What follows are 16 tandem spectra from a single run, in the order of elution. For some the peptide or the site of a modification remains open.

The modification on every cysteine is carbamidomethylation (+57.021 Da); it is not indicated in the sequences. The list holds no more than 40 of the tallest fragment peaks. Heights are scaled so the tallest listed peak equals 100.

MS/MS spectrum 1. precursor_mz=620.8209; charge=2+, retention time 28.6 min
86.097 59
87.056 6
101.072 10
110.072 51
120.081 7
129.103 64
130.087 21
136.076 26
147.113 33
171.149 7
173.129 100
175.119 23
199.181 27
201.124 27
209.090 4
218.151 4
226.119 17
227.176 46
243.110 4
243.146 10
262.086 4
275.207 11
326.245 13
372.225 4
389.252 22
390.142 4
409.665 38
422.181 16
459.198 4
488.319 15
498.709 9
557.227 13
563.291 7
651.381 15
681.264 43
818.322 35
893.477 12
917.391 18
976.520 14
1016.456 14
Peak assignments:
  86.10 imm. L/I
  87.06 imm. N
  101.07 imm. Q
  129.10 y1-H2O
  130.09 y1-NH3
  136.08 imm. Y
  147.11 y1
  173.13 a2
  201.12 b2
  243.11 int NQ
  243.15 int NK
  262.09 int M(ox)N
  275.21 y2
  372.23 y3-NH3
  389.25 y3
  390.14 int M(ox)NQ
  488.32 y4
  651.38 y5
  893.48 y7
  976.52 y8-CH4SO
Best match: SLM(ox)NQYVNKK (confidence 99%)
Modifications: oxidation on M3 | Precursor error: -0.7 ppm | Explained intensity: 54% | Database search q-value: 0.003 | Termini: one end was not made by the enzyme

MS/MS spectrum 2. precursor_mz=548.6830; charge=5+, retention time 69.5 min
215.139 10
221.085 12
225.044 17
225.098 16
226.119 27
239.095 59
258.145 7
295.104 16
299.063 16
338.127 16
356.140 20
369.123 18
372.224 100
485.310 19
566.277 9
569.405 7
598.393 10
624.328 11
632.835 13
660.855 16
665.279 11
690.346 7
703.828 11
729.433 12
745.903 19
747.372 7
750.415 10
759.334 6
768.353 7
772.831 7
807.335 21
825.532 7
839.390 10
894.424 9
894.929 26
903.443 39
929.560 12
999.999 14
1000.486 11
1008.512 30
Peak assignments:
  258.15 y2-NH3
  338.13 int MSH-H2O
  356.14 int MSH
  372.22 y3
  485.31 y4
  598.39 y5
  690.35 y12²⁺
  747.37 y13²⁺
  894.93 y16-NH3²⁺
  903.44 y16²⁺
  1000.00 y18-NH3²⁺
  1008.51 y18²⁺
Best match: AIAIMSHPIPNTNDSQSVQVILPQK, carrying a potassium ion in place of a proton (+37.956 Da) at an undetermined site (confidence 40%); or anything else (confidence 60%)

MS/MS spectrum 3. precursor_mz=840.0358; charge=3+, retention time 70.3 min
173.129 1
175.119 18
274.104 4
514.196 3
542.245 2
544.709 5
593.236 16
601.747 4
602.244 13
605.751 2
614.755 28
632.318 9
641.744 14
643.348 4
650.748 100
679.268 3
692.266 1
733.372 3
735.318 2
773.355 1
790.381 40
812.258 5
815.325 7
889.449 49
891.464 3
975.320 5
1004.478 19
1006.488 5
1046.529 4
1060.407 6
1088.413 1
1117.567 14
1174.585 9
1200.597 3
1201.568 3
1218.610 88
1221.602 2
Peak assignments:
  175.12 y1
  274.10 b3
  542.25 int PDTID
  632.32 y5
  773.36 y7-NH3
  790.38 y7
  812.26 b7
  889.45 y8
  975.32 b8
  1004.48 y9
  1088.41 b9
  1117.57 y10
  1200.60 y11-H2O
  1218.61 y11
Best match: SGEEEELYLPDTIDVGTSNQQR and a calcium ion in place of two protons (+37.947 Da), position not fixed by the fragments (confidence 90%)
Protein's organism: Arabidopsis thaliana

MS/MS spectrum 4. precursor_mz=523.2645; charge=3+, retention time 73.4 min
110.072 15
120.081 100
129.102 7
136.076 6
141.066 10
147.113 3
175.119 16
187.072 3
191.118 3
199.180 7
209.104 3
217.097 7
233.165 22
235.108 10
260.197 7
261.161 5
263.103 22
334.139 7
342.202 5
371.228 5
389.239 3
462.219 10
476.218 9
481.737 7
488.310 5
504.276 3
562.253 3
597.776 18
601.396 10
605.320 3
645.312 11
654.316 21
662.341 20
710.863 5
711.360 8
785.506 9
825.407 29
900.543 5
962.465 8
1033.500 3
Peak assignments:
  120.08 imm. F
  175.12 y1
  233.17 a2
  261.16 b2
  504.28 y4
  562.25 y11²⁺
  597.78 y12²⁺
  645.31 y13-H2O²⁺
  654.32 y13²⁺
  710.86 y14²⁺
  711.36 y14²⁺+i
Best match: FLIAGGGAPEIELSR with a calcium ion in place of two protons (+37.947 Da) (unlocalised) (confidence 40%); or anything else (confidence 60%)

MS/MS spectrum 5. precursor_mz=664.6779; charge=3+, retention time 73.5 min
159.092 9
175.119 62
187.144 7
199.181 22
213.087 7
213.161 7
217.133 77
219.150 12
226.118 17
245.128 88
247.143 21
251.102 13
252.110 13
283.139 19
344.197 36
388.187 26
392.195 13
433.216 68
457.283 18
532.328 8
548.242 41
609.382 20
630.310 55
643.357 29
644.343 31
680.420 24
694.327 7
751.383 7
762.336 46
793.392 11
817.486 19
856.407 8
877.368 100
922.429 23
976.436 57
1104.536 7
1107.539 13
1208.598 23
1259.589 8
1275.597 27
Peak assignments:
  175.12 y1
  213.16 int VL
  217.13 a2
  219.15 int FV-CO
  245.13 b2
  247.14 int FV
  344.20 int PFV
  392.20 b3
  433.22 y4
  457.28 int PFVL
  548.24 y5
  751.38 y14²⁺
  762.34 y7
  877.37 y8
  976.44 y9
  1104.54 y10
  1275.60 y12
Best match: FPFVLIGNKVDVDDGNSR (confidence 99%)
Modifications: none | Precursor error: +0.3 ppm | Explained intensity: 62% | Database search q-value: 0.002 | Protein's organism: Arabidopsis thaliana | Termini: one end was not made by the enzyme

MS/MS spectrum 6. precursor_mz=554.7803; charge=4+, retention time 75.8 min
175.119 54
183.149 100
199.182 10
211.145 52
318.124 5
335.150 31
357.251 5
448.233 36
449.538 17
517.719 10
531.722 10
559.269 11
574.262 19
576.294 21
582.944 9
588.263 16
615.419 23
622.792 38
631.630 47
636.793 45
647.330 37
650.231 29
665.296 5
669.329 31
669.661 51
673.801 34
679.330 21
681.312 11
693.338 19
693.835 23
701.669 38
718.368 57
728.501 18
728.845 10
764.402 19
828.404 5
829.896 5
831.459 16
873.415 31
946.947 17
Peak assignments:
  175.12 y1
  183.15 a2
  211.15 b2
  318.12 y2-NH3
  335.15 y2
  448.23 y3
  449.54 y11³⁺
  559.27 y4-NH3
  576.29 y4
  631.63 y17³⁺
  647.33 y5
  665.30 y11-NH3²⁺
  669.33 y18³⁺
  669.66 y18³⁺+i
  673.80 y11²⁺
  693.34 b13²⁺
  693.84 b13²⁺+i
  701.67 y19³⁺
  718.37 y6
  829.90 y15²⁺
  831.46 y7
  873.42 y16²⁺
  946.95 y17²⁺
Best match: IPLFSAAGLPHNEIAAQICR, carrying a calcium ion in place of two protons (+37.947 Da) at an undetermined site (confidence 90%)

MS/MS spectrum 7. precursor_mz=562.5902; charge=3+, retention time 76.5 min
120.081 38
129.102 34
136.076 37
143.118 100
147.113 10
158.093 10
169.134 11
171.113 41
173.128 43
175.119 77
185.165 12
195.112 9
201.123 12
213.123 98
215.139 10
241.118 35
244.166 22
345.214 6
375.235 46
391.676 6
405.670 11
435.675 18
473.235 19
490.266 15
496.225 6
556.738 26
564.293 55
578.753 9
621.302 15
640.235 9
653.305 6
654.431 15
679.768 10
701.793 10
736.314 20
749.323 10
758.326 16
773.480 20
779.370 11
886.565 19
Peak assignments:
  143.12 a2
  158.09 y1-NH3
  171.11 b2
  175.12 y1
  375.24 y3
  473.24 y4-NH3
  490.27 y4
  578.75 y10²⁺
  621.30 y5
  701.79 y12²⁺
  749.32 y13-H2O²⁺
  758.33 y13²⁺
  779.37 y7
Best match: AVLMDLEPGTMDSLR + a calcium ion in place of two protons (+37.947 Da) (site open) (confidence 45%); or AVLMDLEPGTMDSIR with a calcium ion in place of two protons (+37.947 Da) (unlocalised) (confidence 45%)
Leucine and isoleucine cannot be told apart here.

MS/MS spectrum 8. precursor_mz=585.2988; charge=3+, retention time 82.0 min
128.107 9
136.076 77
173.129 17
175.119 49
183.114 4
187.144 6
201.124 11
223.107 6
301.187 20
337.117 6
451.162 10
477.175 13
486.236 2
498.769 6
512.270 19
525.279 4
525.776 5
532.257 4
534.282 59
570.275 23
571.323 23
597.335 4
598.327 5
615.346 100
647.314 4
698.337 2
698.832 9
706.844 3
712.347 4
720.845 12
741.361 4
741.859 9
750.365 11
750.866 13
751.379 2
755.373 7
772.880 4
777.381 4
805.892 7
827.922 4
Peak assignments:
  173.13 a2
  175.12 y1
  183.11 b2-H2O
  201.12 b2
  597.34 y5-H2O
  598.33 y5-NH3
  615.35 y5
  647.31 y11²⁺
  720.85 y12²⁺
  777.38 y13²⁺
  827.92 y14²⁺
Best match: VTLFLNLANDPTIER and a calcium ion in place of two protons (+37.947 Da), position not fixed by the fragments (confidence 40%); or anything else (confidence 60%)

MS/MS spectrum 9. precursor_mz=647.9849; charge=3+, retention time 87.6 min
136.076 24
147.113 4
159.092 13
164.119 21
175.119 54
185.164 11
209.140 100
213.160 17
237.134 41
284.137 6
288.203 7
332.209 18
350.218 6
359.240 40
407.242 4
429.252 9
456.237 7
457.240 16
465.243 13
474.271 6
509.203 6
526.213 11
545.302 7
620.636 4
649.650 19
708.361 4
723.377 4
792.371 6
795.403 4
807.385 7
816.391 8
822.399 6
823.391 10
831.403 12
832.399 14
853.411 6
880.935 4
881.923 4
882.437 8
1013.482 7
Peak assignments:
  136.08 imm. Y
  175.12 y1
  185.16 int VL-CO
  209.14 a2
  213.16 int VL
  237.13 b2
  288.20 y2
  332.21 b3-H2O
  350.22 b3
  359.24 y3
  456.24 b8-H2O²⁺
  457.24 y4-NH3
  465.24 b8²⁺
  474.27 y4
  545.30 y5
  708.36 y6
  792.37 b14²⁺
  795.40 y7
  853.41 y15²⁺
  882.44 y8
  1013.48 y9
Best match: HVLVILTDMSSYADALR with a calcium ion in place of two protons (+37.947 Da) (unlocalised) (confidence 90%)

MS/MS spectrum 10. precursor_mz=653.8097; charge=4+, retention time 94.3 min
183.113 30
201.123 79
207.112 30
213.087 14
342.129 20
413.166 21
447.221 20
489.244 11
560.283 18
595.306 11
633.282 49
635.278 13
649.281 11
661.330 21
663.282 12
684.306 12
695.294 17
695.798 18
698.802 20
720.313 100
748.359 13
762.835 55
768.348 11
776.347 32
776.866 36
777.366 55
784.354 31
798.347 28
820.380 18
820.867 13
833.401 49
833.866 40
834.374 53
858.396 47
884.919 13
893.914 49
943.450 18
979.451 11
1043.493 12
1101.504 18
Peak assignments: nothing assigned
Best match: unassigned

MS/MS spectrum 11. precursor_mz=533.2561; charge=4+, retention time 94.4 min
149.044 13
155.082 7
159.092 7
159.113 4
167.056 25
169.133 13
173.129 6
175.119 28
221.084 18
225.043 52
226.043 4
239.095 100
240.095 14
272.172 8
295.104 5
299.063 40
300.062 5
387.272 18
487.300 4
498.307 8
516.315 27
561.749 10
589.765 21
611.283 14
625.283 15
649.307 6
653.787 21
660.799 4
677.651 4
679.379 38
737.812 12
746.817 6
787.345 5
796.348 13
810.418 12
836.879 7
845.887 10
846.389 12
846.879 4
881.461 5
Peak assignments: nothing assigned
Best match: unassigned

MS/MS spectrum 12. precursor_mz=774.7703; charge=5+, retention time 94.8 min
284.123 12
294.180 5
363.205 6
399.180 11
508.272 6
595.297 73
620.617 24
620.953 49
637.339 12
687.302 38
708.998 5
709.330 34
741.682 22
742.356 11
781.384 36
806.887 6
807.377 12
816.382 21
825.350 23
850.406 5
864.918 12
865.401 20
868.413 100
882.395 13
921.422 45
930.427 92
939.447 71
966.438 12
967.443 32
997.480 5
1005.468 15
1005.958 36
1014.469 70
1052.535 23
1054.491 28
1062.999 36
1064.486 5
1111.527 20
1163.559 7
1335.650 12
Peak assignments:
  284.12 int EPG
  363.21 int PPPA
  508.27 y3
  595.30 y4
  637.34 b7-H2O
  687.30 y11²⁺
  781.38 y5
  816.38 b15-NH3²⁺
  825.35 y13²⁺
  850.41 y6-H2O
  864.92 b16-NH3²⁺
  868.41 y6
  921.42 y7-H2O
  930.43 y15²⁺
  939.45 y7
  967.44 b10-H2O
  997.48 b19-NH3²⁺
  1005.47 y17-H2O²⁺
  1005.96 y17-NH3²⁺
  1014.47 y17²⁺
  1052.54 y8
  1054.49 y18-NH3²⁺
  1063.00 y18²⁺
  1111.53 y19²⁺
Best match: QPIGTSAQSDKDYKEPPPAPLFEPGELASWSFWR plus a potassium ion in place of a proton (+37.956 Da), site not determined (confidence 40%); or anything else (confidence 60%)

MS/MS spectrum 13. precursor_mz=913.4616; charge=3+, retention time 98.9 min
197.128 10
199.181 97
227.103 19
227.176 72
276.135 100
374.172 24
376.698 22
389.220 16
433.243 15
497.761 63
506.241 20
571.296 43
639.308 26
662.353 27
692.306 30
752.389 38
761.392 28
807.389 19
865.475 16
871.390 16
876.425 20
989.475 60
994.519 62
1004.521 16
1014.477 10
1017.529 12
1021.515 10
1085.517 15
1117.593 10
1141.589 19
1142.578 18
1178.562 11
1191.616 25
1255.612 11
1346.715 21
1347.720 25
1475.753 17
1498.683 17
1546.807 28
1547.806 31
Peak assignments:
  199.18 a2
  227.18 b2
  506.24 y4
  692.31 y6
  989.48 y9
Best match: LLIDNVEELLPVVYTPTVGEACQK, carrying a calcium ion in place of two protons (+37.947 Da) at an undetermined site (confidence 40%); or anything else (confidence 60%)

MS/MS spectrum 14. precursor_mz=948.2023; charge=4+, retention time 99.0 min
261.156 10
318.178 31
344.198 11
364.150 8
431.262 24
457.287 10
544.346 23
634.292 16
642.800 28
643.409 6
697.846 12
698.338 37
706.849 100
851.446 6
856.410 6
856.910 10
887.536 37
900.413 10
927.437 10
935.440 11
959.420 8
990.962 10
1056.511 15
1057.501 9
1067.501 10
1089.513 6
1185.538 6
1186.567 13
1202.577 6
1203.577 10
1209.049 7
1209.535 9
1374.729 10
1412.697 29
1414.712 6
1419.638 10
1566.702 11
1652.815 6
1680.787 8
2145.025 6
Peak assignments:
  261.16 y2
  318.18 y3
  344.20 int PFV
  364.15 b3
  431.26 y4
  544.35 y5
  643.41 y6
  697.85 y12-H2O²⁺
  698.34 y12-NH3²⁺
  706.85 y12²⁺
  856.41 y15²⁺
  856.91 y15²⁺+i
  887.54 y8
  935.44 y17²⁺
  990.96 y18-NH3²⁺
  1412.70 y12
  1419.64 b11
  1566.70 b12
Best match: SFENLNNWREEFLIQASPSDPENFPFVLIGNK + a calcium ion in place of two protons (+37.947 Da) (site open) (confidence 40%); or anything else (confidence 60%)

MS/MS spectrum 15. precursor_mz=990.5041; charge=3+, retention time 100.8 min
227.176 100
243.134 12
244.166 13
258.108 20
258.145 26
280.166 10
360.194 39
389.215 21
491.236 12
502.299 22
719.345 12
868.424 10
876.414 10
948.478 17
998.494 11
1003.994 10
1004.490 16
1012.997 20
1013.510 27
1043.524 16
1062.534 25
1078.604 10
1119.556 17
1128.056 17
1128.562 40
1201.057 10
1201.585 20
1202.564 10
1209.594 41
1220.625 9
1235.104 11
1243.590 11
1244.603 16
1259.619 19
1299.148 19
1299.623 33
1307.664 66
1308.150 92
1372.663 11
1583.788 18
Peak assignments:
  227.18 b2
  243.13 int LE
  258.15 y2-NH3
  360.19 int PVY
  389.22 y3
  491.24 int PVYM
  502.30 y4
  719.35 int PVYMVE
  948.48 y18²⁺
  1003.99 y19-H2O²⁺
  1004.49 y19-NH3²⁺
  1013.00 y19²⁺
  1062.53 y20²⁺
  1078.60 y10
  1119.56 y21-NH3²⁺
  1128.06 y21²⁺
  1128.56 y21²⁺+i
  1201.06 y22-NH3²⁺
  1209.59 y22²⁺
  1299.15 y24-NH3²⁺
  1307.66 y24²⁺
  1583.79 y15
Best match: LLEPVYMVEIQAPEGALGGIYSVLNQK with a calcium ion in place of two protons (+37.947 Da) (unlocalised) (confidence 40%); or anything else (confidence 60%)

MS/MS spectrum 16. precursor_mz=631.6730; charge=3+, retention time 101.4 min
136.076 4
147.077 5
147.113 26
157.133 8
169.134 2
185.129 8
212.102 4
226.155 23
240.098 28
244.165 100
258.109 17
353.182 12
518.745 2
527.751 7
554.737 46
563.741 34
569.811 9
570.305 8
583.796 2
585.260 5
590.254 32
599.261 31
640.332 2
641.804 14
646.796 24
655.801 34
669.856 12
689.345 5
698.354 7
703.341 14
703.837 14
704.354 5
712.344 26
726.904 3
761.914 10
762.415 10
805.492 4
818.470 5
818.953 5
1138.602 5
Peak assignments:
  147.11 y1
  226.16 y2-H2O
  240.10 b2-H2O
  244.17 y2
  258.11 b2
  353.18 b3-H2O
  569.81 y10²⁺
  669.86 y12²⁺
  761.91 y14²⁺
  762.42 y14²⁺+i
  818.47 y15²⁺
  1138.60 y10
Best match: EQLAIAEFADALLIIPK, carrying a calcium ion in place of two protons (+37.947 Da) at an undetermined site (confidence 40%); or anything else (confidence 60%)

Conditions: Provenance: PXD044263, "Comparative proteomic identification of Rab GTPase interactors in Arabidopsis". Sampled organism(s): Arabidopsis thaliana. Conditions of this sample: strain: Col-0; material: roots; treatment: naphthyl acetic acid; dose: 5 µM; time: 3 days after treatment (17 days growth); medium: 0.3x Murashige and Skoog, 1% sucrose, liquid; extract: anti-GFP co-immunoprecipitation of crosslinked microsomes. The digest was prepared with trypsin. The peptides were measured on Q Exactive.